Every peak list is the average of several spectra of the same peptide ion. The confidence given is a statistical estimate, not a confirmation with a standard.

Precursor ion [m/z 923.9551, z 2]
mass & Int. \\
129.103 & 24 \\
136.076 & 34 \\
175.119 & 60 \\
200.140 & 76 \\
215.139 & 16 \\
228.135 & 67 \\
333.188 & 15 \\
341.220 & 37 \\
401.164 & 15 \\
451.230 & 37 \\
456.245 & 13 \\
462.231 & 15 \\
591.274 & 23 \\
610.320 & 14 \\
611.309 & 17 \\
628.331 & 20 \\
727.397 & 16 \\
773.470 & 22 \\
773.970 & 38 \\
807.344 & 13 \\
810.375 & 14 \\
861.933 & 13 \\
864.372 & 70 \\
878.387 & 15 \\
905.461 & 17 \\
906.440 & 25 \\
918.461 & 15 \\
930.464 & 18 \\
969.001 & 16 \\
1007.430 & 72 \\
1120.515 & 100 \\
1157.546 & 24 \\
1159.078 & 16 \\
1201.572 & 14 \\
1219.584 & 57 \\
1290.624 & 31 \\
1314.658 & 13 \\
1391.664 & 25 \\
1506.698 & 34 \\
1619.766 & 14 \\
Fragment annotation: 175.119 -> y1; 200.140 -> a2; 228.135 -> b2; 333.188 -> y3; 341.220 -> b3; 456.245 -> b4; 462.231 -> y4; 591.274 -> y5; 610.320 -> b6-18; 611.309 -> b6-17; 628.331 -> b6; 727.397 -> b7; 807.344 -> y7; 864.372 -> y8; 1007.430 -> y9; 1120.515 -> y10; 1201.572 -> y11-18; 1219.584 -> y11; 1290.624 -> y12; 1391.664 -> y13; 1506.698 -> y14; 1619.766 -> y15
Best candidate: NLLDTAVLE(me)GTDEESAR
Estimated confidence: 98%
Chemical formula: C76H127N21O32
Calculated mass: 1845.8956 Da
Share of listed intensity explained: 68%
From protein: Magnesium-transporting ATPase, P-type 1 (mgtA, P0ABB8)
Order not shown by the fragments: N1-L2, T11-D12, S15-A16

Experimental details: Source organism: Escherichia coli. Fragmentation was done with HCD.